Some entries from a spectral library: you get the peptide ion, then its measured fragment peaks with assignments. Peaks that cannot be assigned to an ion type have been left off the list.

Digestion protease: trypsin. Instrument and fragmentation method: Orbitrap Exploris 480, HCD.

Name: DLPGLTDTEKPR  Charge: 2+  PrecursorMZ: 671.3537
127.085;0.022 "int. PG-CO"
155.080;0.242 "int. PG"
175.117;0.031 "y1"
201.121;0.293 "a2"
229.115;0.044 "b2"
268.163;0.128 "int. LPG"
272.167;0.127 "y2"
369.210;0.028 "int. PGLT"
383.184;0.030 "b4"
400.261;0.059 "y3"
423.715;0.039 "y7++"
480.256;0.059 "y8++"
484.233;0.085 "int. PGLTD"
508.771;0.084 "y9++"
548.285;0.120 "y10-H2O++"
557.291;1.000 "y10++"
613.830;0.020 "y11++"
630.349;0.188 "y5"
745.374;0.149 "y6"
846.420;0.341 "y7"
959.508;0.065 "y8"
1016.525;0.243 "y9"
1113.574;0.218 "y10"
Assignment confidence: confident, 99%

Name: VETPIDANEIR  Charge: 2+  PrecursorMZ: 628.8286
175.116;0.139 "y1"
181.095;0.064 "int. TP-H2O"
183.146;0.239 "int. PI-CO"
199.105;0.072 "int. TP"
201.121;0.435 "a2"
211.101;0.044 "b2-H2O"
211.141;0.164 "int. PI"
229.115;0.760 "b2"
231.095;0.064 "int. ET"
288.200;0.172 "y2"
326.166;0.079 "int. PID"
330.161;0.074 "b3"
464.241;0.543 "y8++"
514.762;0.059 "y9++"
515.266;0.071 "y9++ iso1"
531.280;0.062 "y4"
602.322;0.301 "y5"
717.344;0.712 "y6"
830.423;0.276 "y7"
927.479;1.000 "y8"
1028.524;0.234 "y9"
Assignment confidence: confident, 99%

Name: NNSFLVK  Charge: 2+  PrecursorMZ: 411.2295
120.081;0.194 "imm F"
129.102;0.527 "y1-H2O"
130.087;0.559 "y1-NH3"
147.113;1.000 "y1"
212.067;0.317 "b2-NH3"
229.093;0.206 "b2"
246.181;0.852 "y2"
348.192;0.317 "int. SFL"
349.151;0.129 "int. NSF"
359.267;0.386 "y3"
506.336;0.309 "y4"
593.364;0.386 "y5"
690.387;0.163 "y6-NH3"
707.410;0.172 "y6"
Assignment confidence: confident, 99%